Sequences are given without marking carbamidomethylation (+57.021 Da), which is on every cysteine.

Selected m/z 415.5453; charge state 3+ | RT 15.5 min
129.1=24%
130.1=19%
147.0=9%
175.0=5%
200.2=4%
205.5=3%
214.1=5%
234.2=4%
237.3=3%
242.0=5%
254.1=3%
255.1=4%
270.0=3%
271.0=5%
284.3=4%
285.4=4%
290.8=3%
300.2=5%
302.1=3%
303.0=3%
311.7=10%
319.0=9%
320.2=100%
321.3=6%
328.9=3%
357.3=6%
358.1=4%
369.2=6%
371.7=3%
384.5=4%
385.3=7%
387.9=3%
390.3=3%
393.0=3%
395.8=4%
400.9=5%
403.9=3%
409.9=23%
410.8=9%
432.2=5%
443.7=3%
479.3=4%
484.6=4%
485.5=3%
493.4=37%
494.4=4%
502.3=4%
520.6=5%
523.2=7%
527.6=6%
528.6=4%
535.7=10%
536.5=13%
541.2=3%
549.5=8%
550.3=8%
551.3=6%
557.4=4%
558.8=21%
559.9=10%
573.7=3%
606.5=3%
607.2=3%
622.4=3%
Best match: QAAEAVAEAAGTR (45%)
Measured neutral mass: 1243.614 Da
Fragment annotation:
129.1=24% = none
130.1=19% = none
147.0=9% = none
175.0=5% = y1
200.2=4% = b2
205.5=3% = none
214.1=5% = none
234.2=4% = none
237.3=3% = none
242.0=5% = none
254.1=3% = none
255.1=4% = none
270.0=3% = none
271.0=5% = b3
284.3=4% = none
285.4=4% = none
290.8=3% = none
300.2=5% = none
302.1=3% = none
303.0=3% = none
311.7=10% = none
319.0=9% = none
320.2=100% = none
321.3=6% = none
328.9=3% = none
357.3=6% = none
358.1=4% = none
369.2=6% = none
371.7=3% = none
384.5=4% = none
385.3=7% = none
387.9=3% = none
390.3=3% = none
393.0=3% = none
395.8=4% = none
400.9=5% = none
403.9=3% = none
409.9=23% = precursor-H2O+++
410.8=9% = none
432.2=5% = none
443.7=3% = none
479.3=4% = none
484.6=4% = none
485.5=3% = none
493.4=37% = none
494.4=4% = none
502.3=4% = none
520.6=5% = none
523.2=7% = none
527.6=6% = none
528.6=4% = none
535.7=10% = b12++
536.5=13% = none
541.2=3% = none
549.5=8% = none
550.3=8% = none
551.3=6% = none
557.4=4% = none
558.8=21% = y12++
559.9=10% = none
573.7=3% = none
606.5=3% = none
607.2=3% = none
622.4=3% = none

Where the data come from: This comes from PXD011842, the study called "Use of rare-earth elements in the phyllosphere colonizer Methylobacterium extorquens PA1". Organism(s): Methylorubrum extorquens PA1. The sample: strain: PA1; material: bacterial cells; setting: in planta (Arabidopsis thaliana phyllosphere). enzyme=trypsin. Peptides were fragmented with HCD and the spectra were recorded on Orbitrap Fusion. MS2 resolution: low (0.5 m/z tolerance).